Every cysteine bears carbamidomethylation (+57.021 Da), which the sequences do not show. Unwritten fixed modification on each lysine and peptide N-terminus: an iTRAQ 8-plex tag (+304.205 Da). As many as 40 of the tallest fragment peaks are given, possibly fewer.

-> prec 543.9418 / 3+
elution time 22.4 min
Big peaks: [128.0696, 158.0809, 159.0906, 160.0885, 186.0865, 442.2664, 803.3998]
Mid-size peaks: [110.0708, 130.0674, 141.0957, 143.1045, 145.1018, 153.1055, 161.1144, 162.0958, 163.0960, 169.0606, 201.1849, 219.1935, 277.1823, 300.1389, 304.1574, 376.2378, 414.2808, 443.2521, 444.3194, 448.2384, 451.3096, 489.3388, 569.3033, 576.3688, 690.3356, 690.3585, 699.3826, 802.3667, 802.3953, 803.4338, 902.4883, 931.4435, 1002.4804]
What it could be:
* HWAEGAEPMAAR, fairly high, 90%
Modifications: only the fixed ones
Molecular formula: C64[13C]7H108N21[15N]O20S
Calculated mass: 1628.8036 Da
Explained intensity: 34%
Species: Felis catus
Annotated peaks: 159.09 is immonium W | 442.27 is b1 | 414.28 is a1 | 931.44 is y9 | 300.14 is PMA internal | 110.07 is immonium H | 448.24 is y4 | 699.38 is b3 | 1002.48 is y10 | 802.40 is y8

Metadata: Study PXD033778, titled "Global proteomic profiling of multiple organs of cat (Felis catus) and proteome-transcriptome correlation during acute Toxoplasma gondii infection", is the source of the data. The specimen is from Felis catus. Recorded for this sample: time: 7 days post-infection. Peptides were produced with trypsin as the protease. The instrument was TripleTOF 5600.